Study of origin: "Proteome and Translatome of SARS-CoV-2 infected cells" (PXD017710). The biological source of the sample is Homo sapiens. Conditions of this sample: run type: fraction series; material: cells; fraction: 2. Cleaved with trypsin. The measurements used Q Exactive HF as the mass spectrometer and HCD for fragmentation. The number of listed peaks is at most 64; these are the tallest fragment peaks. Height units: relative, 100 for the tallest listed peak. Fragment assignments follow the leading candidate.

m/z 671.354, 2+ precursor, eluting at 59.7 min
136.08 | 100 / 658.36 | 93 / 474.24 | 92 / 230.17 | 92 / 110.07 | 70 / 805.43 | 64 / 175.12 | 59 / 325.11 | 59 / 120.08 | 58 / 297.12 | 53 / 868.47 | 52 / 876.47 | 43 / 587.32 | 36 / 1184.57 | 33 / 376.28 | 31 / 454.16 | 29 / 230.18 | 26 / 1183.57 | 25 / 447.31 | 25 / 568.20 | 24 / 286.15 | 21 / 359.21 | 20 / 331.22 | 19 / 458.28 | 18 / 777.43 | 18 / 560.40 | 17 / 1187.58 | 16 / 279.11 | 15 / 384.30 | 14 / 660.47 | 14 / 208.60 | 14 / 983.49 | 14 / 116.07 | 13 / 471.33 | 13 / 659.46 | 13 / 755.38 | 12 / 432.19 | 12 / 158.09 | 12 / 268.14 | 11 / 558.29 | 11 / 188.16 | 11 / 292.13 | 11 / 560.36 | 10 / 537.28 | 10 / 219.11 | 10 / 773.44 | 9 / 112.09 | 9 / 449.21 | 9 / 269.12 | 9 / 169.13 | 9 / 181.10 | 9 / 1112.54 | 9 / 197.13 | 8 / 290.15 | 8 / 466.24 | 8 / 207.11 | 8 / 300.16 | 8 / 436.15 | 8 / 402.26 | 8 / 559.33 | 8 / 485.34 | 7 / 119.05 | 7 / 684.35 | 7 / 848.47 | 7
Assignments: 175.12 = y1, 466.24 = y3, 537.28 = y4, 684.35 = y5, 755.38 = y6, 868.47 = y7, 983.49 = y8, 359.21 = b1, 474.24 = b2, 587.32 = b3, 658.36 = b4, 805.43 = b5, 876.47 = b6, 158.09 = y1-NH3, 286.15 = y2-NH3, 449.21 = y3-NH3, 331.22 = a1, 559.33 = a3, 777.43 = a5, 848.47 = a6, 219.11 = internal AF, 290.15 = internal AFA, 292.13 = internal YQ, 300.16 = internal DIA, 112.09 = R-NH3 immonium, 120.08 = F immonium, 136.08 = Y immonium, 230.17 = intact tag
Sequence: (+229.16)-Q(+0.98)DIAFAYQR
Confidence: confident
Molecular formula: C58[13C]4H93N14[15N]O18
Share of listed intensity explained: 57%
Cleavages seen: 7 of 8
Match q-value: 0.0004
Protein match: Annexin A2 (ANXA2, P07355)
Protein's organism: Homo sapiens
Order not shown by the fragments: Y7-Q8